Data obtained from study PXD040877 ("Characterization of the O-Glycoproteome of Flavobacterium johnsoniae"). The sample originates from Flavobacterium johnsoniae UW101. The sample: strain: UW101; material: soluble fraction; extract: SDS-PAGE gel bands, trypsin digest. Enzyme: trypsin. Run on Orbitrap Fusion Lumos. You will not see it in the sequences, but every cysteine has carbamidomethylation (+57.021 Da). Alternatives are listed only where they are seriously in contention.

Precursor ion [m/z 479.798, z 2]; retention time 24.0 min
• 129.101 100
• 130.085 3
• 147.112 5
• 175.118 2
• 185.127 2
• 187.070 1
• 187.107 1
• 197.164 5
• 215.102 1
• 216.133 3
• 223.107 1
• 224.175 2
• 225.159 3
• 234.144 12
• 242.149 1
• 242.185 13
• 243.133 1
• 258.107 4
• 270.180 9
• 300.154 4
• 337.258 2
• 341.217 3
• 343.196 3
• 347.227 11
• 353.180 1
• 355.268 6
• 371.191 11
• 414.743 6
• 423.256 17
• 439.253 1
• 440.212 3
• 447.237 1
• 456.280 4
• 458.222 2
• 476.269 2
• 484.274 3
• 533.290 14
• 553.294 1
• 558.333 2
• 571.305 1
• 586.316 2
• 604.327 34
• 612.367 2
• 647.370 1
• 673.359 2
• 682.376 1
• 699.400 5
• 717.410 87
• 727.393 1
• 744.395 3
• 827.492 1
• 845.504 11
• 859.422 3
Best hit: IKLAGELSK
Estimated confidence: near certain
Runners-up: nothing close
Modifications: none
Cleavages seen: 8 of 8
Protein: UvrABC system protein A (Fjoh_4509, A5FBB4)
Measured neutral mass: 957.581 Da
Fragment ions:
• 129.101 100 "y1-H2O+"
• 130.085 3 "y1-NH3+"
• 147.112 5 "y1+"
• 175.118 2 "unknown"
• 185.127 2 "internal-LA"
• 187.070 1 "internal-GE"
• 187.107 1 "unknown"
• 197.164 5 "unknown"
• 215.102 1 "unknown"
• 216.133 3 "y2-H2O+"
• 223.107 1 "unknown"
• 224.175 2 "b2-H2O+"
• 225.159 3 "b2-NH3+"
• 234.144 12 "y2+"
• 242.149 1 "internal-LAG"
• 242.185 13 "b2+"
• 243.133 1 "internal-EL"
• 258.107 4 "internal-AGE"
• 270.180 9 "unknown"
• 300.154 4 "internal-GEL"
• 337.258 2 "b3-H2O+"
• 341.217 3 "unknown"
• 343.196 3 "unknown"
• 347.227 11 "y3+"
• 353.180 1 "unknown"
• 355.268 6 "b3+"
• 371.191 11 "internal-LAGE"
• 414.743 6 "y8-NH3++"
• 423.256 17 "y8++"
• 439.253 1 "unknown"
• 440.212 3 "unknown"
• 447.237 1 "unknown"
• 456.280 4 "unknown"
• 458.222 2 "unknown"
• 476.269 2 "y4+"
• 484.274 3 "unknown"
• 533.290 14 "y5+"
• 553.294 1 "unknown"
• 558.333 2 "unknown"
• 571.305 1 "unknown"
• 586.316 2 "y6-H2O+"
• 604.327 34 "y6+"
• 612.367 2 "b6+"
• 647.370 1 "unknown"
• 673.359 2 "unknown"
• 682.376 1 "unknown"
• 699.400 5 "y7-H2O+"
• 717.410 87 "y7+"
• 727.393 1 "unknown"
• 744.395 3 "unknown"
• 827.492 1 "y8-H2O+"
• 845.504 11 "y8+"
• 859.422 3 "unknown"
Further peaks fit a co-eluting peptide: VDADGNVIR, charge 2, m/z 479.75; its peaks: 175.118 = y1+; 215.102 = b2+; 558.333 = y5+; 673.359 = y6+; 744.395 = y7+; 859.422 = y8+